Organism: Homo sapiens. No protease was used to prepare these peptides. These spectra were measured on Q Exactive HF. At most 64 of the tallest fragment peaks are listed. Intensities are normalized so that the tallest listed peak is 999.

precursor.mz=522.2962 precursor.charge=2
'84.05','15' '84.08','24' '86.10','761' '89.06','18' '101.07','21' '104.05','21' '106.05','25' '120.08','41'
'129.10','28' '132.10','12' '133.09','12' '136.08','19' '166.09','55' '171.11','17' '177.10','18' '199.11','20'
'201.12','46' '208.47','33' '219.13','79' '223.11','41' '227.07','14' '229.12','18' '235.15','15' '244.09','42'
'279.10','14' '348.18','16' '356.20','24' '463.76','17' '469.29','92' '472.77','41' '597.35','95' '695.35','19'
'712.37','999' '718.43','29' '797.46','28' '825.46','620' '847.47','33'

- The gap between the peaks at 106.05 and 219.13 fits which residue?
  The difference is 113.08, which corresponds to leucine or isoleucine (L/I), residue mass 113.08.

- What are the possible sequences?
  {"RQALQDLLS": 0.99}

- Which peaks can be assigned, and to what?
  immonium Q-NH3	84.05
immonium L/I	86.10
immonium Q	101.07
y1	106.05
y2-H2O	201.12
y2	219.13
int(DL)	229.12
b4(2+)	235.15
int(QD)	244.09
b6-NH3(2+)	348.18
b3	356.20
b4	469.29
b5	597.35
b6-NH3	695.35
b6	712.37
a7	797.46
b7	825.46

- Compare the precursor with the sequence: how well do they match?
  Calculated m/z: 522.2958; error: +0.7 ppm.

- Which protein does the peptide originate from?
  Catenin alpha-1 (CTNNA1, P35221), residues 341 to 349 (other genes whose proteins hold it: 2).

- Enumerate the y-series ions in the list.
  y1 and y2.

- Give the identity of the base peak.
  It is b6 at m/z 712.37: the first 6 residues (RQALQD), charge 1+.